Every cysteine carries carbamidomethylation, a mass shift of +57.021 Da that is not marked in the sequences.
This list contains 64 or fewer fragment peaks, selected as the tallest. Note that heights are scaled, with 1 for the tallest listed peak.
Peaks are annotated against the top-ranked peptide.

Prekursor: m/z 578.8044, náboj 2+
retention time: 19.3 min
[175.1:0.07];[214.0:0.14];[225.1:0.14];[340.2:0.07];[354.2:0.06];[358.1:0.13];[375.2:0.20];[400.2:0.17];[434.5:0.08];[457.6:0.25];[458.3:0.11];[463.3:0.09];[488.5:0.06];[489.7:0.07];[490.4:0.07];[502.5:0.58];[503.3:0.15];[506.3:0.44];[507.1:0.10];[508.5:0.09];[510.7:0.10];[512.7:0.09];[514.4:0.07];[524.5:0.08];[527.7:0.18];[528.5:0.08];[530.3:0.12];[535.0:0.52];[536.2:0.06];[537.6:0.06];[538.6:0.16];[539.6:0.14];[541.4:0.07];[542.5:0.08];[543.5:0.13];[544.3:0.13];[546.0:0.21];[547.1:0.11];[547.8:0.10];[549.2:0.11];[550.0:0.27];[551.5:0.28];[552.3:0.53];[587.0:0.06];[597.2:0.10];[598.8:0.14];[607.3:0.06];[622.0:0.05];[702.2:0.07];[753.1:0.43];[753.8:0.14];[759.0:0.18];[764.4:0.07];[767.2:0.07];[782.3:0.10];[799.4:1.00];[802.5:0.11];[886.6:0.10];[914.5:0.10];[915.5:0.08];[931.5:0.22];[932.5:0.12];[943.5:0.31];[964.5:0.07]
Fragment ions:
175.1 → y1
375.2 → y3
503.3 → y4
702.2 → y6
799.4 → y7
400.2 → y7^2+
886.6 → y8
943.5 → y9
214.0 → b2
358.1 → b4
782.3 → b8
340.2 → b4-H2O
764.4 → b8-H2O
964.5 → b10-H2O
Best candidate: (+27.99)-GKGSPQAQTVR
Match confidence: likely
Could also be: GK(+27.99)GSPQAQTVR (long shot)
Too few site-determining ions to place the modification firmly.
Measured neutral mass: 1155.594 Da

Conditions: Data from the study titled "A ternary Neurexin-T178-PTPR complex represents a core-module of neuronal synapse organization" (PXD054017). The study covers Mus musculus and Rattus norvegicus. Sample details: material: brain membrane fraction; treatment: affinity purification with anti-NRX1A; method: Orbitrap Elite, CID top10. Digestion was done with trypsin. The fragments were produced by CID. Fragment m/z values are accurate only to about 0.5.